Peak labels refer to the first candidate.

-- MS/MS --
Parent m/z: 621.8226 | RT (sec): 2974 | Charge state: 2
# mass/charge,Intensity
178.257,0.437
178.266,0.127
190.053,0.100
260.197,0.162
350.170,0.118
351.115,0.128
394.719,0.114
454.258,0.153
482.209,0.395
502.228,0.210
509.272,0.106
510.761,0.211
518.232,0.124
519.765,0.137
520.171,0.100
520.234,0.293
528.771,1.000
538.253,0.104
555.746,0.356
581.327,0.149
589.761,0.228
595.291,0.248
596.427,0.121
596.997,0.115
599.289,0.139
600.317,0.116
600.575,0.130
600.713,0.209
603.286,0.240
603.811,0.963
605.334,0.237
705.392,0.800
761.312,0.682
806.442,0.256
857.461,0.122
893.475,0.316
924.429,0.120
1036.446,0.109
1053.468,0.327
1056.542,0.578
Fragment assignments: 509.272 is y4; 705.392 is y6; 806.442 is y7; 893.475 is y8; 1056.542 is y9; 528.771 is y9++; 350.170 is b3; 538.253 is b5; 394.719 is y7-H2O++; 519.765 is y9-H2O++; 520.234 is b5-H2O
Best hit: SVYSTPVFSQK
Estimated confidence: 99%
Elemental formula: C57H87N13O18
Matched intensity: 36%
Protein's organism: Homo sapiens
Measured neutral mass: 1241.631 Da
Order taken from the database: S1-V2, P6-V7, F8-K11

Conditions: Sample organism: Homo sapiens. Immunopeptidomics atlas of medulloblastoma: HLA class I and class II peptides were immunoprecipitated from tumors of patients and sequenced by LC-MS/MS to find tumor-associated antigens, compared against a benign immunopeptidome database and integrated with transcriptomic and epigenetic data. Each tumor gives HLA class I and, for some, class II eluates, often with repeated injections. Conditions of this sample: material: brain tumor tissue; clinical group: medulloblastoma; extract: HLA class I immunoprecipitation (W6/32). Enzyme field: none; sample not digested. Instrument: Orbitrap Fusion Lumos (fragmentation by CID).